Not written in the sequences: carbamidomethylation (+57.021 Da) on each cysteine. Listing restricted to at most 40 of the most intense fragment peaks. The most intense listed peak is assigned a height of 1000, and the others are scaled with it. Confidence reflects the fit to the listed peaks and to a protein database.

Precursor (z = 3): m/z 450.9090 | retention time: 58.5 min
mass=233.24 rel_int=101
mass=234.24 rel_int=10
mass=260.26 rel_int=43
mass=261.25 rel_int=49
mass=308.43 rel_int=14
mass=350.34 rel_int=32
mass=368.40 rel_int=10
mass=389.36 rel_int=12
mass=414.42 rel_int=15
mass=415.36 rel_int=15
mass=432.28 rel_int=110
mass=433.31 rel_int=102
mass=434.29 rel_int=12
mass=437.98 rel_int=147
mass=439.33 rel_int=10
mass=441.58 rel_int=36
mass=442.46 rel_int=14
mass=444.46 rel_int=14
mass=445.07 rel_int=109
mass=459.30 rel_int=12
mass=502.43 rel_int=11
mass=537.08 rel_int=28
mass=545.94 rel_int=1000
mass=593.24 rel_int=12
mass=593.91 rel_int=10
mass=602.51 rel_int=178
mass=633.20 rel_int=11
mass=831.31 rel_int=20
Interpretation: FLSELKEDEIK
Conf.: 0.99
Alternative assignments: nothing close
Mods: none; Monoisotopic mass: 1349.7078 Da; Mass error: -2.0 ppm; Share of listed intensity explained: 76%; Backbone bonds with an ion: 4 of 10; From protein: Putative outer membrane protein BBA03 (BB_A03, Q44849); Location: 108-118; Stretches of unproven order: S3-E4, L5-E9, I10-K11
Fragment ions:
260.26	y_2
437.98	y_7^2
545.94	y_9^2
602.51	y_10^2
261.25	b_2
233.24	a_2
445.07	p-18^3

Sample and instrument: The sample under study is from Borreliella burgdorferi. Recorded for this sample: run type: fraction series; strain: B31-5A4; material: cell lysate; medium: BSK-II medium; extract: glycerol gradient 10-40% fraction; fraction: fraction 1. Proteolysis was carried out with trypsin. Instrument used: LTQ Orbitrap Velos. Fragmentation used: CID. Fragments were measured at unit resolution, so match them within 0.5 m/z.